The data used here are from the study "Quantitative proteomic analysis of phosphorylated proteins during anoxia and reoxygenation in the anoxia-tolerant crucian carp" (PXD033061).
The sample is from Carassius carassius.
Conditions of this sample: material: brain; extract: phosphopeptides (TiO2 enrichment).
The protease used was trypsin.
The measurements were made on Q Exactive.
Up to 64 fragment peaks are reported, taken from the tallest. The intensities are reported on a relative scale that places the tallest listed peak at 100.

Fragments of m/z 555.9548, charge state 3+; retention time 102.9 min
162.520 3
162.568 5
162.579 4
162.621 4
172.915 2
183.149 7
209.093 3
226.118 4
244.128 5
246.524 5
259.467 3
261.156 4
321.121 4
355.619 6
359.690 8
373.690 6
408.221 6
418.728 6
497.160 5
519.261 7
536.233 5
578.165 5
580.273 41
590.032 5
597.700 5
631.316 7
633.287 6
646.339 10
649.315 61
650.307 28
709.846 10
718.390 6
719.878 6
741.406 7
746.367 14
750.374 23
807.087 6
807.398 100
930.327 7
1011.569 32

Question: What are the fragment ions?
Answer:
* 261.156 = y2 +NK
* 408.221 = y3 +F
* 580.273 = y5 +GD
* 750.374 = y7 +GL
* 807.398 = y8 +G
* 244.128 = b2 +DK
* 536.233 = b4 +EY
* 649.315 = b5 +L
* 746.367 = b6 +P
* 373.690 = b6 2+
* 226.118 = b2-H2O
* 631.316 = b5-H2O

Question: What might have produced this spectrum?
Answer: DKEYLPIGGLGDFNK [almost certain]

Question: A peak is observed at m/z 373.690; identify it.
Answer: It is b6 2+ at m/z 373.690: the first 6 residues (DKEYLP), charge 2+.

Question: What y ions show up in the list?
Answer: y2, y3, y5, y7 and y8.

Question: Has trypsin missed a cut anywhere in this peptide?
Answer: The chain stayed uncut after K2, which makes 1.

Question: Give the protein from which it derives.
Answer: Aspartate aminotransferase (LOC113051378, A0A6P6KFI9, Carassius auratus), residues 91 to 105; the same sequence is also encoded elsewhere (other genes: 1).